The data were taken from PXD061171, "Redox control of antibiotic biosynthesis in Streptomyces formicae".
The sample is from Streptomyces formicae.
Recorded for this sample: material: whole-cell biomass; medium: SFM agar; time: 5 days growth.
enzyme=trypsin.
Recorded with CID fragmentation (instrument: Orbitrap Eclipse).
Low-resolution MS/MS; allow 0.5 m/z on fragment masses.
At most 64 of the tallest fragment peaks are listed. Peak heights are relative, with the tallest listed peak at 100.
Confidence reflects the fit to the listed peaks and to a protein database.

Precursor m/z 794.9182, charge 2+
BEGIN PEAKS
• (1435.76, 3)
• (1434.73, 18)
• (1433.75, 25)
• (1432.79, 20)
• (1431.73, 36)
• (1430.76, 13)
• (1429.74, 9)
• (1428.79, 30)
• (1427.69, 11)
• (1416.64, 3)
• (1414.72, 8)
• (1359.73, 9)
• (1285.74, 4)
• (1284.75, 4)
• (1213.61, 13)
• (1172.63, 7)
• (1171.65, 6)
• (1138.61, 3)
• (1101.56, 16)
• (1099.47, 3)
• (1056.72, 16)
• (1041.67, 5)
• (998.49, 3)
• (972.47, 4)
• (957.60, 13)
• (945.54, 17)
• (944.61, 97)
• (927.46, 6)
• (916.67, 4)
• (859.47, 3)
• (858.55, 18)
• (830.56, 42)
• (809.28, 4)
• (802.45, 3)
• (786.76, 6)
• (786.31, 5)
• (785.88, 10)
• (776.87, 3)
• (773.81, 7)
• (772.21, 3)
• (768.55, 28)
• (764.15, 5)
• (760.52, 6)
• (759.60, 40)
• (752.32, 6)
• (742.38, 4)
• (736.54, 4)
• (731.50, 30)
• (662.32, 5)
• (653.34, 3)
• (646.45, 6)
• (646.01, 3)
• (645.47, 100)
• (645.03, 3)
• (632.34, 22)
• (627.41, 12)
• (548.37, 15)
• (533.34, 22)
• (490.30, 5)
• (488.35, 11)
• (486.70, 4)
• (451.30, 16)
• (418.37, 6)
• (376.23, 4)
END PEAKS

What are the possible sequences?
(tmtpro)-ANTAFYEALER [99%]

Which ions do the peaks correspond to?
y4 (488.35), y7 (927.46), y8 (998.49), y9 (1099.47), y10 (1213.61), b1 (376.23), b2 (490.30), b4 (662.32), b5 (809.28), b6 (972.47), b7 (1101.56), b8 (1172.63), b10 (1414.72), b4-NH3 (645.47), p-H2O 2+ (785.88)

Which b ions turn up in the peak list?
b1, b2, b4, b5, b6, b7, b8 and b10.

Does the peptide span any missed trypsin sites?
There are none.

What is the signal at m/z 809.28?
Identity of m/z 809.28: b5 - the first 5 residues (ANTAF), charge 1+.

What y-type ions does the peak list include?
y4, y7, y8, y9 and y10.